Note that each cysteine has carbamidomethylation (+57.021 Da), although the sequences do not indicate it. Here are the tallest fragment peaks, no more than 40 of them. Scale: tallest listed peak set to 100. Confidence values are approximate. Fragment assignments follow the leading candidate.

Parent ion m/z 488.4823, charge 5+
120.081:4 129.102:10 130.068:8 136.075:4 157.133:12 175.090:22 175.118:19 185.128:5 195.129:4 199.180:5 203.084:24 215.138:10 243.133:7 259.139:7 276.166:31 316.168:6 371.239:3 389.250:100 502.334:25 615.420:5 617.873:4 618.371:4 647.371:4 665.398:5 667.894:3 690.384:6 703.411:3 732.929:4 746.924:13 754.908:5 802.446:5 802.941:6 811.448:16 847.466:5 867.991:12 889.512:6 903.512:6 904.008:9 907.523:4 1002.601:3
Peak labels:
- 175.12: y1 +R
- 276.17: y2 +T
- 389.25: y3 +I
- 195.13: y3^2+
- 502.33: y4 +I
- 615.42: y5 +L
- 907.52: y7 +YE
- 665.40: y17^3+
- 203.08: b2 +MA
- 316.17: b3 +I
- 259.14: y2-17
- 371.24: y3-18
- 889.51: y7-18
- 1002.60: y8-18
- 175.09: a2
- 157.13: int(AI-28)
- 185.13: int(AI)
- 215.14: int(IT)
- 243.13: int(IE)
- 120.08: immonium F
- 136.08: immonium Y
Putative peptide: MAIESAGFKLNKKLYELIITR
ID confidence: high, 90%
Modified residues: none | Molecular formula: C112H188N28O30S | Monoisotopic mass: 2437.3767 Da | Share of listed intensity explained: 71% | Protein: Calpain-1 catalytic subunit (CAPN1, P07384) | Protein positions: 642-662 | Taxon: Homo sapiens | Precursor neutral mass: 2437.375 Da

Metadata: Species of origin: Homo sapiens. The proteins underwent trypsin digestion. Note that fragmentation was by HCD.